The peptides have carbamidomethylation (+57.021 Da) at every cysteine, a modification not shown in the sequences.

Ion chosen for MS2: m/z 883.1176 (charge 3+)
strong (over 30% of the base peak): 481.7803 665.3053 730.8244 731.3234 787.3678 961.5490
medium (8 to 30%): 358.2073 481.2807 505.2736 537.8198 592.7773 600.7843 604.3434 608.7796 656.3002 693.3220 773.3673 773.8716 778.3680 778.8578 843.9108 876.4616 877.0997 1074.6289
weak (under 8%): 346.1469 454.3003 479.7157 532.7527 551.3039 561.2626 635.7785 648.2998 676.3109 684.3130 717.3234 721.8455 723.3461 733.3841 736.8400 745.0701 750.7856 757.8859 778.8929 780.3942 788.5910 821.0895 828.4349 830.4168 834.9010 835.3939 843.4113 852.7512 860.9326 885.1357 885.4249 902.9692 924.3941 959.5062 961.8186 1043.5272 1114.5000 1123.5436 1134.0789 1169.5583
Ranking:
- NTYQHGGISLEEMIIPFLVFNPK [90%]
Modifications: none; Monoisotopic mass: 2646.3516 Da; Precursor error: -7.8 ppm; Share of listed intensity explained: 62%; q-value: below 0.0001; Stretches of unproven order: N1-E11, P16-L18, N21-K23
Interpreted peaks: y3+ = 358.21, y8++ = 481.28, y4+ = 505.27, y9++ = 537.82, b11++ = 600.78, y5+ = 604.34, b12-H2O++ = 656.30, b12++ = 665.31, b13++ = 730.82, b13++ M+1 = 731.32, b14-H2O++ = 778.37, b14-NH3++ = 778.86, b14++ = 787.37, b15-H2O++ = 834.90, b15-NH3++ = 835.39, b15++ = 843.91, y8+ = 961.55, y9+ = 1074.63

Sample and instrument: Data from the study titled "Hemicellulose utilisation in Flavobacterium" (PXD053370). The material is from Flavobacterium sp. F52. Sample conditions: strain: DSM2064 (UW101); material: whole cells; medium: minimal A medium with xyloglucan. Enzyme used for proteolysis: trypsin. The instrument used was Orbitrap Fusion.